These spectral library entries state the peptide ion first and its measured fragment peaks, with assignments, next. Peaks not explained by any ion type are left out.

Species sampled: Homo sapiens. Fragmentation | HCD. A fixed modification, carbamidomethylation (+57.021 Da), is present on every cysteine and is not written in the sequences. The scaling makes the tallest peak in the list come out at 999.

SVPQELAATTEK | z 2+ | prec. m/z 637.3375
1) mass=1087.565;height=168 "y10"
2) mass=1069.539;height=13 "y10-18"
3) mass=990.506;height=80 "y9"
4) mass=973.493;height=41 "y9-17"
5) mass=862.452;height=271 "y8"
6) mass=733.409;height=123 "y7"
7) mass=620.325;height=110 "y6"
8) mass=549.285;height=69 "y5"
9) mass=544.285;height=999 "y10^2"
10) mass=535.772;height=163 "y10-17^2"
11) mass=535.275;height=12 "y10-18^2"
12) mass=495.762;height=16 "y9^2"
13) mass=486.754;height=54 "y9-18^2"
14) mass=478.249;height=43 "y4"
15) mass=468.246;height=44 "int(PQEL)"
16) mass=377.201;height=17 "y3"
17) mass=355.161;height=113 "int(PQE)"
18) mass=258.108;height=10 "int(QE)"
19) mass=226.118;height=209 "int(PQ)"
20) mass=198.124;height=48 "int(PQ-28)"
21) mass=187.108;height=48 "b2"
22) mass=159.113;height=191 "a2"
23) mass=147.113;height=46 "y1"
24) mass=130.087;height=12 "y1-17"
25) mass=129.103;height=51 "y1-18"
Conf.: 0.99

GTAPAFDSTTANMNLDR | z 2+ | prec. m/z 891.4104
1) mass=1552.708;height=274 "y14"
2) mass=1455.656;height=304 "y13"
3) mass=1384.619;height=696 "y12"
4) mass=1367.605;height=55 "y12-18 iso1"
5) mass=1366.605;height=48 "y12-18"
6) mass=1237.550;height=999 "y11"
7) mass=1220.529;height=66 "y11-17"
8) mass=1219.539;height=57 "y11-18"
9) mass=1122.523;height=934 "y10"
10) mass=1104.514;height=46 "y10-18"
11) mass=1035.490;height=490 "y9"
12) mass=934.442;height=633 "y8"
13) mass=833.394;height=444 "y7"
14) mass=812.375;height=164 "y15^2"
15) mass=776.857;height=930 "y14^2"
16) mass=768.351;height=155 "y14-17^2"
17) mass=767.852;height=130 "y14-18^2"
18) mass=762.357;height=419 "y6"
19) mass=684.301;height=59 "y12-17^2"
20) mass=648.314;height=192 "y5"
21) mass=545.274;height=68 "b6"
22) mass=527.262;height=152 "b6-18"
23) mass=518.226;height=101 "int(PAFDS)"
24) mass=517.275;height=274 "y4"
25) mass=431.193;height=756 "int(PAFD)"
26) mass=403.230;height=95 "y3"
27) mass=398.204;height=88 "b5"
28) mass=387.203;height=50 "int(APAF)"
29) mass=380.193;height=121 "b5-18"
30) mass=370.209;height=57 "a5"
31) mass=327.167;height=109 "b4"
32) mass=316.166;height=271 "int(PAF)"
33) mass=309.156;height=64 "b4-18"
34) mass=290.146;height=153 "y2"
35) mass=263.103;height=46 "int(FD)"
36) mass=240.135;height=154 "int(APA)"
37) mass=230.114;height=49 "b3"
38) mass=212.103;height=335 "b3-18"
39) mass=175.119;height=427 "y1"
40) mass=169.097;height=978 "int(AP)"
41) mass=159.077;height=49 "b2"
42) mass=141.102;height=494 "int(AP-28)"
43) mass=141.066;height=223 "b2-18"
44) mass=120.081;height=106 "imm F"
Conf.: 0.99

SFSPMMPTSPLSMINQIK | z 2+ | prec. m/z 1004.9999
1) mass=1687.869;height=24 "y15"
2) mass=1590.808;height=30 "y14"
3) mass=1460.762;height=152 "y13 iso1"
4) mass=1459.765;height=94 "y13"
5) mass=1328.726;height=999 "y12"
6) mass=1311.707;height=71 "y12-17"
7) mass=1310.716;height=42 "y12-18"
8) mass=1231.673;height=64 "y11"
9) mass=1130.625;height=105 "y10"
10) mass=1043.593;height=270 "y9"
11) mass=887.952;height=22 "y16^2"
12) mass=844.433;height=109 "y15^2"
13) mass=833.456;height=71 "y7"
14) mass=746.426;height=39 "y6"
15) mass=730.387;height=89 "y13^2"
16) mass=681.274;height=91 "b6"
17) mass=664.866;height=98 "y12^2"
18) mass=663.263;height=105 "b6-18"
19) mass=653.277;height=22 "a6"
20) mass=645.271;height=25 "int(PMMPTS)"
21) mass=615.383;height=65 "y5"
22) mass=550.234;height=146 "b5"
23) mass=532.223;height=83 "b5-18"
24) mass=502.299;height=113 "y4"
25) mass=447.174;height=98 "int(SPMM)"
26) mass=419.191;height=44 "b4"
27) mass=401.183;height=51 "b4-18"
28) mass=322.140;height=59 "b3"
29) mass=316.133;height=143 "int(SPM)"
30) mass=304.129;height=37 "b3-18"
31) mass=298.122;height=56 "int(SPM-18)"
32) mass=286.140;height=25 "int(PTS)"
33) mass=268.129;height=27 "int(PTS-18)"
34) mass=260.197;height=34 "y2"
35) mass=235.108;height=77 "b2"
36) mass=229.101;height=392 "int(PM)"
37) mass=207.113;height=77 "a2"
38) mass=201.106;height=125 "int(PM-28)"
39) mass=185.092;height=41 "int(SP)"
40) mass=157.097;height=23 "int(SP-28)"
41) mass=147.113;height=54 "y1"
42) mass=130.086;height=24 "y1-17"
43) mass=129.103;height=44 "y1-18"
44) mass=120.081;height=56 "imm F"
45) mass=104.053;height=107 "imm M"
Conf.: 0.99